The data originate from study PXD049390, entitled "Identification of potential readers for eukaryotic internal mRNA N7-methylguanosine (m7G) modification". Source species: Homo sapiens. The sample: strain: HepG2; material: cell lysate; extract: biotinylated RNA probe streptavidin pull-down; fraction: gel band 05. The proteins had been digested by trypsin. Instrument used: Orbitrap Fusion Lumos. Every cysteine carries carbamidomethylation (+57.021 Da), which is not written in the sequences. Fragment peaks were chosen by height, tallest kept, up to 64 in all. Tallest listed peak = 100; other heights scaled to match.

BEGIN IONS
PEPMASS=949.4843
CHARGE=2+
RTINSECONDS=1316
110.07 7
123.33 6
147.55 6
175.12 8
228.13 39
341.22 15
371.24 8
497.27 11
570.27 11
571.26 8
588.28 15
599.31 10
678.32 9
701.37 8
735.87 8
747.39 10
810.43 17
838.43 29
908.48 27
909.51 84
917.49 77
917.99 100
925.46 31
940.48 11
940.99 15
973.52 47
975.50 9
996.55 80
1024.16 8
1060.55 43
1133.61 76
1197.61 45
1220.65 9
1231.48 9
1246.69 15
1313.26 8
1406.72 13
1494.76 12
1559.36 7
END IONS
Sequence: LNLSCIHSPVVNELM[Oxidation]R
Reliability: 99%
Mods: oxidation on M15
Formula: C80H136N24O25S2
Error: -0.5 ppm
Explained intensity: 88%
Cleavages seen: 9 of 15
Protein: Nucleolar protein 58 (NOP58, Q9Y2X3)
Residues: 102-117
Fragment assignments:
- 110.07: Imm-H
- 175.12: y1
- 228.13: b2
- 341.22: b3
- 371.24: y3-64
- 570.27: b5-18
- 571.26: b5-17
- 588.28: b5
- 599.31: y10(2+)
- 678.32: y5
- 701.37: b6
- 735.87: y12(2+)
- 810.43: a7
- 838.43: b7
- 909.51: y8-64
- 917.49: parent-64(2+)
- 917.99: parent-64(2+) iso1
- 925.46: b8
- 940.48: parent-18(2+)
- 940.99: parent-18(2+) iso1
- 973.52: y8
- 996.55: y9-64
- 1060.55: y9
- 1133.61: y10-64
- 1197.61: y10
- 1220.65: b11
- 1246.69: y11-64
- 1406.72: y12-64